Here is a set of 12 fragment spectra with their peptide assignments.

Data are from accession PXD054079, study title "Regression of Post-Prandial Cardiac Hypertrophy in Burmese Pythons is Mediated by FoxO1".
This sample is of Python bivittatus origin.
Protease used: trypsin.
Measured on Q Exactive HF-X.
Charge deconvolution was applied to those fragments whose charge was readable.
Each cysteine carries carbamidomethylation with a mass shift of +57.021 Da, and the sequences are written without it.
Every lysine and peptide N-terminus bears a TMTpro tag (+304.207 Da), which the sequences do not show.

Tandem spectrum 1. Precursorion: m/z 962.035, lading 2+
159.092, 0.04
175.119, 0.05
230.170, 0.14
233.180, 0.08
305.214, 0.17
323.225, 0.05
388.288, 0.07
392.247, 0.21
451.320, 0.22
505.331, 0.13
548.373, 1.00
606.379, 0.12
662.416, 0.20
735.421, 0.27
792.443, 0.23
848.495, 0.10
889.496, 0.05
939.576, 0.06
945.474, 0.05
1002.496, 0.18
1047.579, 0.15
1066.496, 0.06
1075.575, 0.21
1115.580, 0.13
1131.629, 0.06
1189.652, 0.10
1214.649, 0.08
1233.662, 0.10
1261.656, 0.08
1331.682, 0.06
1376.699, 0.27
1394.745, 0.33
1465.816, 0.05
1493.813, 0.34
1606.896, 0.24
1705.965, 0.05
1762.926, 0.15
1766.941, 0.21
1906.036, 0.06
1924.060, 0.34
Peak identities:
y1+ +K: 451.320
y2+ +P: 548.373
y3+ +N: 662.416
y4+ +W: 848.495
y6+ +PW: 1131.629
b1+ +S: 392.247
b2+ +I: 505.331
b3+ +T: 606.379
b4+ +E: 735.421
b5+ +G: 792.443
b6+ +P: 889.496
b7+ +W: 1075.575
b8+ +W: 1261.656
a7+: 1047.579
a8+: 1233.662
imm W: 159.092
tag ion: 305.214
Leading candidate: SITEGPWWNPK
Match probability: 0.99
Theoretical neutral mass: 1922.0547 Da; Backbone bonds with an ion: 10 of 10

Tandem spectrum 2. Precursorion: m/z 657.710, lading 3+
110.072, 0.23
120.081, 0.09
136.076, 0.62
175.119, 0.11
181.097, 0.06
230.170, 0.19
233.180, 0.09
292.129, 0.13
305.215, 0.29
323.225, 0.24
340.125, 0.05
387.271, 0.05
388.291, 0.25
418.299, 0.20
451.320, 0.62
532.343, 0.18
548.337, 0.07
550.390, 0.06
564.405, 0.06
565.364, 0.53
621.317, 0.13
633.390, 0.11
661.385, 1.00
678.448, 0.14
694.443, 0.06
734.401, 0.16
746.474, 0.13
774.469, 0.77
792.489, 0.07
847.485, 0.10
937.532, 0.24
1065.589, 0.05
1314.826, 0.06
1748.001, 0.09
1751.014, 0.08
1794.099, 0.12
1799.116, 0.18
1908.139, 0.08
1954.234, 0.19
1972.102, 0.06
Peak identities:
y1+ +K: 451.320
y2+ +N: 565.364
y3+ +L: 678.448
y4+ +N: 792.489
b1+ +L: 418.299
b2+ +N: 532.343
b3+ +E: 661.385
b4+ +I: 774.469
b5+ +Y: 937.532
b6+ +Q: 1065.589
y2-NH3+: 548.337
a3+: 633.390
a4+: 746.474
int(YQ): 292.129
imm Y: 136.076
tag ion: 305.215
Leading candidate: LNEIYQNNLNK
Match probability: 0.99
Theoretical neutral mass: 1970.1082 Da; Backbone bonds with an ion: 10 of 10

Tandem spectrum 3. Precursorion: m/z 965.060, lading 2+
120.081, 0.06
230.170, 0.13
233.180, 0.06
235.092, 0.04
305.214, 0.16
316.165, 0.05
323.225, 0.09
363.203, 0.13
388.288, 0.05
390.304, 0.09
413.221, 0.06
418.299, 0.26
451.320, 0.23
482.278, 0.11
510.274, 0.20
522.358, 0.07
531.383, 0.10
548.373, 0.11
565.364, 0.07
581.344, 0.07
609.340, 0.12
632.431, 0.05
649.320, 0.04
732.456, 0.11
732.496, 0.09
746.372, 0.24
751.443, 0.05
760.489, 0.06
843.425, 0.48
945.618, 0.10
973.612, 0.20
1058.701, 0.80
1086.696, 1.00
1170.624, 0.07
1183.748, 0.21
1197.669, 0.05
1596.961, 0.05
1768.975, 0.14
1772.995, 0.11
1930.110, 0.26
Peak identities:
y2+ +SE: 235.092
y6+: 649.320
y7+ +P: 746.372
y8+ +P: 843.425
b7+: 973.612
b8+ +I: 1086.696
b9+ +P: 1183.748
a7+: 945.618
a8+: 1058.701
int(PAF): 316.165
int(PPPA): 363.203
int(PPAF): 413.221
int(PPPAF): 510.274
int(PPPAFV): 609.340
imm F: 120.081
tag ion: 305.214
Leading candidate: RVTAAGLIPPPAFVSE
Match probability: 0.90
Theoretical neutral mass: 1928.1056 Da; Backbone bonds with an ion: 5 of 15

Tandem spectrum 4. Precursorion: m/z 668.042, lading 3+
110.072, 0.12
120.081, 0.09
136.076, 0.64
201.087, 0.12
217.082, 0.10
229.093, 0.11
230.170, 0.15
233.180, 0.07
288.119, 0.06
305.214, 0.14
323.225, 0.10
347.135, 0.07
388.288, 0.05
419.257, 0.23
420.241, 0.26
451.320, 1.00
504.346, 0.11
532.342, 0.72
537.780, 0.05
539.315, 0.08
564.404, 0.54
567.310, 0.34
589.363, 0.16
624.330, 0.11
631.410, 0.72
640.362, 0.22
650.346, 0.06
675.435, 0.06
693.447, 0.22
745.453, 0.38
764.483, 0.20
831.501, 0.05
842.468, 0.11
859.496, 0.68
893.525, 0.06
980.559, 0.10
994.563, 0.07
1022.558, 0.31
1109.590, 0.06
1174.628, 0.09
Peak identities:
y1+ +K: 451.320
y2+ +I: 564.404
y3+ +E: 693.447
y4+ +A: 764.483
y5+ +E: 893.525
y6+ +S: 980.559
b1+ +N: 419.257
b2+ +I: 532.342
b3+ +V: 631.410
b4+ +N: 745.453
b5+ +N: 859.496
b6+ +Y: 1022.558
b7+ +S: 1109.590
y3-H2O+: 675.435
b5-NH3+: 842.468
a2+: 504.346
a5+: 831.501
a6+: 994.563
int(EA): 201.087
int(SE): 217.082
int(NN): 229.093
int(SEA): 288.119
imm Y: 136.076
tag ion: 305.214
Leading candidate: NIVNNYSEAEIK
Match probability: 0.99
Theoretical neutral mass: 2001.1028 Da; Backbone bonds with an ion: 11 of 11

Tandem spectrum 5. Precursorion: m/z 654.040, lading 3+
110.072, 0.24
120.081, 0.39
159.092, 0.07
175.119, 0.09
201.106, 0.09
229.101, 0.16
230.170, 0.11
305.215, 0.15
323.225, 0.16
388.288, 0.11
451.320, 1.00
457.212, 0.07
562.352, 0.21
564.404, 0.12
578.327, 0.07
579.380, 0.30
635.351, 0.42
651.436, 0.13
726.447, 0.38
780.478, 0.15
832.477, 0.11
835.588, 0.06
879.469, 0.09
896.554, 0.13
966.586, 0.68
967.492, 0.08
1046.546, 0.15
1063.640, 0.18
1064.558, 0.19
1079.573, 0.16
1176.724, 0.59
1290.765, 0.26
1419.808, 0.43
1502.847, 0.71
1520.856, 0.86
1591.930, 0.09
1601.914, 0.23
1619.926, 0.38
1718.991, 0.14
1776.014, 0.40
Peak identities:
y1+ +K: 451.320
y2+ +L: 564.404
y3+ +S: 651.436
y4+ +E: 780.478
b2+ +CL: 578.327
b3+ +G: 635.351
b5+ +PF: 879.469
y7-H2O+: 1063.640
imm F: 120.081
tag ion: 305.215
Leading candidate: CLGPFTTVESLK
Match probability: 0.99
Theoretical neutral mass: 1959.0996 Da; Backbone bonds with an ion: 7 of 11

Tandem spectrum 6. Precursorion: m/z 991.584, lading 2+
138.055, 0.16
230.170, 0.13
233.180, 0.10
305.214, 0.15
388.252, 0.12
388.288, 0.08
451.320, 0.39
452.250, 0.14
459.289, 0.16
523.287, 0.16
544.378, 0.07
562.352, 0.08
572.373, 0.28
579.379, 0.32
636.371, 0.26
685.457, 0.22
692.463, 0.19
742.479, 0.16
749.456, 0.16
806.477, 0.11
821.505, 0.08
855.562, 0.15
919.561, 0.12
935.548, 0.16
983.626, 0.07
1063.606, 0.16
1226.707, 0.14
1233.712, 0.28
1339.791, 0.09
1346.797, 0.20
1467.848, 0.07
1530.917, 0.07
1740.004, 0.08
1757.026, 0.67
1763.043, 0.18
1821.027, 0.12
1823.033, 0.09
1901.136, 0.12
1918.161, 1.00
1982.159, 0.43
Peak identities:
y1+ +K: 451.320
y2+ +Q: 579.379
y3+ +I: 692.463
y4+ +E: 821.505
y5+ +N: 935.548
y6+ +Q: 1063.606
y8+ +GI: 1233.712
y9+ +L: 1346.797
y11+ +AI: 1530.917
b1+ +M[Oxidation]: 452.250
b2+ +A: 523.287
b3+ +I: 636.371
b4+ +L: 749.456
b5+ +G: 806.477
b6+ +I: 919.561
y2-NH3+: 562.352
b2-CH4SO+: 459.289
b3-CH4SO+: 572.373
b4-CH4SO+: 685.457
b5-CH4SO+: 742.479
b6-CH4SO+: 855.562
b7-CH4SO+: 983.626
b9-CH4SO+: 1226.707
b10-CH4SO+: 1339.791
b11-CH4SO+: 1467.848
precursor+: 1982.159
tag ion: 305.214
Leading candidate: M[Oxidation]AILGIQNEIQK
Match probability: 0.99
Theoretical neutral mass: 1981.1527 Da; Backbone bonds with an ion: 11 of 11

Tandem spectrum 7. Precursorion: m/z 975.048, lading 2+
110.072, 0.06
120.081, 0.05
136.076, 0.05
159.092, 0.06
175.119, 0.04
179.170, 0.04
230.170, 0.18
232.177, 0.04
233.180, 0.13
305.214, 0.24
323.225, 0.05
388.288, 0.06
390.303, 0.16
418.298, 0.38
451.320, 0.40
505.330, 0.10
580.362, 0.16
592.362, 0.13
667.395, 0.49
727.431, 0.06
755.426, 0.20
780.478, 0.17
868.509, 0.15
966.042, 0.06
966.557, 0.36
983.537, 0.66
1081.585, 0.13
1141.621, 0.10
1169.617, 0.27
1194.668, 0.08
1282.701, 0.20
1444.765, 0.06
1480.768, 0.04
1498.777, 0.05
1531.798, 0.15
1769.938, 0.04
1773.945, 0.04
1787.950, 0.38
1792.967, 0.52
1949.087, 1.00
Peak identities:
y1+ +K: 451.320
y2+ +E: 580.362
y3+ +S: 667.395
y4+ +I: 780.478
y5+ +W: 966.557
y6+ +D: 1081.585
y7+ +L: 1194.668
y9+ +SY: 1444.765
y10+ +S: 1531.798
b1+ +I: 418.298
b2+ +S: 505.330
b3+ +S: 592.362
b4+ +Y: 755.426
b5+ +L: 868.509
b6+ +D: 983.537
b7+ +W: 1169.617
b8+ +I: 1282.701
b10+ +SE: 1498.777
b10-H2O+: 1480.768
a1+: 390.303
a4+: 727.431
a7+: 1141.621
precursor-H2O++: 966.042
precursor+: 1949.087
imm Y: 136.076
imm W: 159.092
tag ion: 305.214
Leading candidate: ISSYLDWISEK
Match probability: 0.99
Theoretical neutral mass: 1948.0803 Da; Backbone bonds with an ion: 10 of 10

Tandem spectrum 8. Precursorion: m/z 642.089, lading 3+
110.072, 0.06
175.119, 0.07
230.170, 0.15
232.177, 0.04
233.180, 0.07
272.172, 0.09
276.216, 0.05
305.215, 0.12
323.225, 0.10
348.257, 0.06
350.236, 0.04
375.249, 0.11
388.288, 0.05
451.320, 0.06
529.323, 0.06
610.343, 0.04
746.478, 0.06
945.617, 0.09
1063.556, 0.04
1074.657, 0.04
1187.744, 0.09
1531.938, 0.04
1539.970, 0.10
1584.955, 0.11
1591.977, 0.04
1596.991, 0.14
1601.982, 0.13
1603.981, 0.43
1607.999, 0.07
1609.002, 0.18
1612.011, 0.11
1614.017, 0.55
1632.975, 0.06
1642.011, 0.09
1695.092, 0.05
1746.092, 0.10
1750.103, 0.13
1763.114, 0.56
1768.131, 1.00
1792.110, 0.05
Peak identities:
y1+ +R: 175.119
y2+ +P: 272.172
y5+ +QLK: 945.617
y6+ +E: 1074.657
y7+ +L: 1187.744
y6-NH3++: 529.323
tag ion: 305.215
Leading candidate: KLEQLKPR
Match probability: 0.90
Theoretical neutral mass: 1923.2451 Da; Backbone bonds with an ion: 5 of 7

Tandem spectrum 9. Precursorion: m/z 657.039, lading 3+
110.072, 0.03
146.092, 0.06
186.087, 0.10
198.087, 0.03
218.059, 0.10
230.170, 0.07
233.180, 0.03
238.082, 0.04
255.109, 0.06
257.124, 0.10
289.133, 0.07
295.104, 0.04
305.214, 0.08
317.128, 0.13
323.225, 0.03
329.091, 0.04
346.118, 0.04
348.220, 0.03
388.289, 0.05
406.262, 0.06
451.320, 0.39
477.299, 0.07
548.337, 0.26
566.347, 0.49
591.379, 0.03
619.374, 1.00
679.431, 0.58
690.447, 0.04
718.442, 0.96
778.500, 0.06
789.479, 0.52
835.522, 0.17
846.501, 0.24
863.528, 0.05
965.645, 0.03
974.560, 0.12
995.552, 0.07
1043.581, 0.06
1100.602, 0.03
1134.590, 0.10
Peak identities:
y1+ +K: 451.320
y2+ +D: 566.347
y3+ +L: 679.431
y4+ +V: 778.500
y5+ +G: 835.522
y6+ +C: 995.552
b1+ +T: 406.262
b2+ +A: 477.299
b3+ +A: 548.337
b4+ +A: 619.374
b5+ +V: 718.442
b6+ +A: 789.479
b7+ +G: 846.501
b8+ +Q: 974.560
b9+ +C: 1134.590
a4+: 591.379
a5+: 690.447
int(GQ): 186.087
int(CG): 218.059
int(AGQ): 257.124
int(CGV): 317.128
int(GQC): 346.118
tag ion: 305.214
Leading candidate: TAAAVAGQCGVLDK
Match probability: 0.99
Theoretical neutral mass: 1968.0959 Da; Backbone bonds with an ion: 13 of 13

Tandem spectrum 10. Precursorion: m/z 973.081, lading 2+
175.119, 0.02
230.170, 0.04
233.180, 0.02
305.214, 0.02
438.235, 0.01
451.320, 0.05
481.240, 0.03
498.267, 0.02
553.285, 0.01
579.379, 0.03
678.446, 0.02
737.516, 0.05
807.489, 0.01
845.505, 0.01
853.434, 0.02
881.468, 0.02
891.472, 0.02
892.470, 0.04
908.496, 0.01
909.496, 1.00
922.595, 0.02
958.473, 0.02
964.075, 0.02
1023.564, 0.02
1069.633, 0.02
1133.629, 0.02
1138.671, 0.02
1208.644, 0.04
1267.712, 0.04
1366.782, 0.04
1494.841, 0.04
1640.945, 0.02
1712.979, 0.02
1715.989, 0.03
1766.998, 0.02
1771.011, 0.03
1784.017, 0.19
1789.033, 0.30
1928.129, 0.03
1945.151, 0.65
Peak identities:
y1+ +K: 451.320
y2+ +Q: 579.379
y3+ +V: 678.446
y4+ +E: 807.489
y6+ +SE: 1023.564
y8+ +GQ: 1208.644
b1+ +K: 737.516
b3+ +GQ: 922.595
b5+ +SE: 1138.671
b6+ +E: 1267.712
b7+ +V: 1366.782
b8+ +Q: 1494.841
precursor-H2O++: 964.075
precursor+: 1945.151
tag ion: 305.214
Leading candidate: KGQSEEVQK
Match probability: 0.90
Theoretical neutral mass: 1944.1462 Da; Backbone bonds with an ion: 6 of 8

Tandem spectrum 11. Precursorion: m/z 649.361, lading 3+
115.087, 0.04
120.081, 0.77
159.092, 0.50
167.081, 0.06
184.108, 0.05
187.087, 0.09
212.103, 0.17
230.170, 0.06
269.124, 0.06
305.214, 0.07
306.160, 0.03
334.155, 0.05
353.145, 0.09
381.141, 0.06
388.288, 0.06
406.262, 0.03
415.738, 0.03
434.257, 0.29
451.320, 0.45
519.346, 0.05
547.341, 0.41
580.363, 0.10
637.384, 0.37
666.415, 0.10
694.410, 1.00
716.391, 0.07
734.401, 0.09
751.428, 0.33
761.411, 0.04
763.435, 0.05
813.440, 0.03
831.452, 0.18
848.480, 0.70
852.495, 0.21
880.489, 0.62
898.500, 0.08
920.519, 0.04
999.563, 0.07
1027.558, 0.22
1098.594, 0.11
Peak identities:
y1+ +K: 451.320
y2+ +E: 580.363
y3+ +G: 637.384
y4+ +N: 751.428
y5+ +P: 848.480
b1+ +E: 434.257
b2+ +I: 547.341
b3+ +F: 694.410
b4+ +W: 880.489
b5+ +F: 1027.558
b6+ +A: 1098.594
y4-NH3+: 734.401
y5-NH3+: 831.452
y5-H2O++: 415.738
a1+: 406.262
a2+: 519.346
a3+: 666.415
a4+: 852.495
a5+: 999.563
int(PN-CO): 184.108
int(PN): 212.103
int(PNG): 269.124
int(FW-CO): 306.160
int(FW): 334.155
imm F: 120.081
imm W: 159.092
tag ion: 305.214
Leading candidate: EIFWFAPNGEK
Match probability: 0.99
Theoretical neutral mass: 1945.0595 Da; Backbone bonds with an ion: 10 of 10

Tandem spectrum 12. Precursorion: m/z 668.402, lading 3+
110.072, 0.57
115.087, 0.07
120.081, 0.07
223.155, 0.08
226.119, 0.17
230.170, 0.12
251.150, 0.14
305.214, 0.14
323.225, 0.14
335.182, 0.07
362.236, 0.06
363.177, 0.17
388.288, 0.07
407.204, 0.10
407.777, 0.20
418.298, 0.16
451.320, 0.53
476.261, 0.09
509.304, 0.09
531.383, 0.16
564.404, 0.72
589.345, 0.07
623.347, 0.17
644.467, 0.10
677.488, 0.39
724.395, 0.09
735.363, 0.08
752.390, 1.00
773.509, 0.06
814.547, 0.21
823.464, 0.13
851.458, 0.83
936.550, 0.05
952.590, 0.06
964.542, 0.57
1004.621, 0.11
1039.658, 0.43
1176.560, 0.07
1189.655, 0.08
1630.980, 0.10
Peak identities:
y1+ +K: 451.320
y2+ +L: 564.404
y3+ +L: 677.488
y4+ +H: 814.547
y4++: 407.777
y6+ +PQ: 1039.658
b1+ +G: 362.236
b2+ +F: 509.304
b3+ +N: 623.347
b4+ +E: 752.390
b5+ +V: 851.458
b6+ +I: 964.542
b8+ +PQ: 1189.655
b4-NH3+: 735.363
a4+: 724.395
a5+: 823.464
a6+: 936.550
int(HL-CO): 223.155
int(PQ): 226.119
int(HL): 251.150
int(PQH): 363.177
int(IPQH): 476.261
int(PQHLL): 589.345
imm H: 110.072
imm F: 120.081
tag ion: 305.214
Leading candidate: GFNEVIPQHLLK
Match probability: 0.99
Theoretical neutral mass: 2002.1861 Da; Backbone bonds with an ion: 10 of 11